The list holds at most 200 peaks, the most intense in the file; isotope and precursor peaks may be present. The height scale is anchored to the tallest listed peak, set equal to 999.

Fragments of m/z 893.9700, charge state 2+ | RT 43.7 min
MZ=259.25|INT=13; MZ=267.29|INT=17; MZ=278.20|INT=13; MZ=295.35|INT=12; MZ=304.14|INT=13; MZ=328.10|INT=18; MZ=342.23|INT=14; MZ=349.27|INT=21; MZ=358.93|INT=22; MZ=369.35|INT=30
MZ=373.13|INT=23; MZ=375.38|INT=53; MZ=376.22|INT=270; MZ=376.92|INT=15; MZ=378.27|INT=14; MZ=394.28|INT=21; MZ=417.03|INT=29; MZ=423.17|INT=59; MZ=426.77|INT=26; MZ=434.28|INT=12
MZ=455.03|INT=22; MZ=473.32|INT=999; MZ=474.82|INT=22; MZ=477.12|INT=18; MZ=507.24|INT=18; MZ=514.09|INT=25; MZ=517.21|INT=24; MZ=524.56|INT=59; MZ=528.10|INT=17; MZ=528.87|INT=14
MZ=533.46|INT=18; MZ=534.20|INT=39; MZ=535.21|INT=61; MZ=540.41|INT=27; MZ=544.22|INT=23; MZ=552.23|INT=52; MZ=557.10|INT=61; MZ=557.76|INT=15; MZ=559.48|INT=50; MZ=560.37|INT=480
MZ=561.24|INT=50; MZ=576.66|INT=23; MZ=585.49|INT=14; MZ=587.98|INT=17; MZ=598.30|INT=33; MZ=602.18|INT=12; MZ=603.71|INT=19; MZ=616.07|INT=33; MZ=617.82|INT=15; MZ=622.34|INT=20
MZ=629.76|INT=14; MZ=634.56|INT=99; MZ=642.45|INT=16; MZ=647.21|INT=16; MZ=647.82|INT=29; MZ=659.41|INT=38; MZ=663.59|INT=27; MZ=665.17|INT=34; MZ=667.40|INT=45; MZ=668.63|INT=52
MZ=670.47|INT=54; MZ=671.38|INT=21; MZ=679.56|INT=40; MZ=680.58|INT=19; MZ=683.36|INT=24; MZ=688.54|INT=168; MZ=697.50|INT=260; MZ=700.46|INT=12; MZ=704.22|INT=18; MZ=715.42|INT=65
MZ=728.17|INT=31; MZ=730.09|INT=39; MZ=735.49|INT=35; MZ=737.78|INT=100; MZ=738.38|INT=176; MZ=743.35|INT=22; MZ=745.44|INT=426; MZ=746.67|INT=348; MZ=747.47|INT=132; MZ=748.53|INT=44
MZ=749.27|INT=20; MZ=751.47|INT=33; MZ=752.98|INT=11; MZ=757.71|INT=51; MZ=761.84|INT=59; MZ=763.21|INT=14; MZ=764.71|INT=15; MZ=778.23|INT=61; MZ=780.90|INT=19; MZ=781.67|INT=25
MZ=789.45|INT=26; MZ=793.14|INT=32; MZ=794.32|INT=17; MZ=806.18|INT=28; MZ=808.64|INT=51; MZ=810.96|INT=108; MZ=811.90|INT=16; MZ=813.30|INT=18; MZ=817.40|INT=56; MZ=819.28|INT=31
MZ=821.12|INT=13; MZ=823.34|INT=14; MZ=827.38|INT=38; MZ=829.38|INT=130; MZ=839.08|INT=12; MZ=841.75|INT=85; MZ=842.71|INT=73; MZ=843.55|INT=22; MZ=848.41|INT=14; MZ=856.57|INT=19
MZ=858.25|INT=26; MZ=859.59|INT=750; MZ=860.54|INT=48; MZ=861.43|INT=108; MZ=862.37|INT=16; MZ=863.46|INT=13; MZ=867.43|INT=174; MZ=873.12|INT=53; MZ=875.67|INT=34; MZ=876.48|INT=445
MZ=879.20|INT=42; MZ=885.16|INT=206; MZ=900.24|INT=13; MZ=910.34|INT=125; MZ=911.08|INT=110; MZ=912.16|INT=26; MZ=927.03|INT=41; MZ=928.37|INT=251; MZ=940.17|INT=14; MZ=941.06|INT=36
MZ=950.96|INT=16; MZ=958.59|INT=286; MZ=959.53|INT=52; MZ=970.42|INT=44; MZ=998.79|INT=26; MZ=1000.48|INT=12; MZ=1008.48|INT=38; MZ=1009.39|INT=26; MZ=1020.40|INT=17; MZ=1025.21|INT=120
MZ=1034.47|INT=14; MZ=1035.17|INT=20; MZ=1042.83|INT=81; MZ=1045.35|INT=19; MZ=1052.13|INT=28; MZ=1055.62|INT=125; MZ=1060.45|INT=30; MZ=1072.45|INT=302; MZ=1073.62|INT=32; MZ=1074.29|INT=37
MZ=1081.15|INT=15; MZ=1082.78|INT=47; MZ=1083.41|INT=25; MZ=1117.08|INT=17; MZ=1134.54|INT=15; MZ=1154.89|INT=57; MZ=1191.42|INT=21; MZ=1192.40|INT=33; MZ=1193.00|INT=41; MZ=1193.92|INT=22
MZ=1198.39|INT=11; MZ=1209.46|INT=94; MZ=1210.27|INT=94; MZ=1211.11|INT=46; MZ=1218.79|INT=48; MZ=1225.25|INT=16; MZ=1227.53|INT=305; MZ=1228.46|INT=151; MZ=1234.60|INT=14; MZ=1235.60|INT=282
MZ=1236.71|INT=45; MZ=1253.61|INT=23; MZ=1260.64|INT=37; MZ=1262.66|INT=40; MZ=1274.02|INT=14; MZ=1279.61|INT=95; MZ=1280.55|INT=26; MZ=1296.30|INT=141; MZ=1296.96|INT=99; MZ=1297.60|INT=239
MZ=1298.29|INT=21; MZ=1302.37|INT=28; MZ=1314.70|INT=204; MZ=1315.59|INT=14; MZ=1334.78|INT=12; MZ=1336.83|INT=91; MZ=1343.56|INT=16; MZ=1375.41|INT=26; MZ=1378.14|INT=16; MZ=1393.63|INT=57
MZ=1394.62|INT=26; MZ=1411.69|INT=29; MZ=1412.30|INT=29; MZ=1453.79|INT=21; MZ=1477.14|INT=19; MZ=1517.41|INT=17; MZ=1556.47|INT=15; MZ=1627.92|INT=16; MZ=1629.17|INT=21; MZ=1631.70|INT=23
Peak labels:
y1 or b3-H2O 376.22
b3 394.28
a4 423.17
y2 473.32
b5-H2O 534.20
b5 552.23
y3 560.37
y3 13C 561.24
y4-H2O 670.47
y4 or y11-H2O²⁺ 688.54
y11²⁺ 697.50
b6 715.42
y5 745.44
b7 829.38
y6 859.59
y6 13C 860.54
precursor-H2O²⁺ 885.16
b8-H2O 910.34
b8 928.37
y7 958.59
y7 13C 959.53
y8-NH3 1055.62
y8 1072.45
y8 13C 1073.62
b11 1227.53
b11 13C 1228.46
y9 1235.60
y9 13C 1236.71
b12-NH3 1297.60
b12 1314.70
b12 13C 1315.59
y10 1336.83
b13 1411.69
Putative peptide: FFVGTYNVNGQSPK[+229.1629] [99%]
Modified residues: a TMT 6/10/11-plex tag on K14; Backbone bonds with an ion: 10 of 13; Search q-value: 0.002; Stretches of unproven order: F1-V3, G10-Q11

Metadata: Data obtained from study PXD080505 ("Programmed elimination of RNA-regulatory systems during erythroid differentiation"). Species in the dataset: Homo sapiens and Mus musculus. Digested with trypsin. Fragmentation method: CID. The fragment scans are low resolution (about ±0.5 m/z).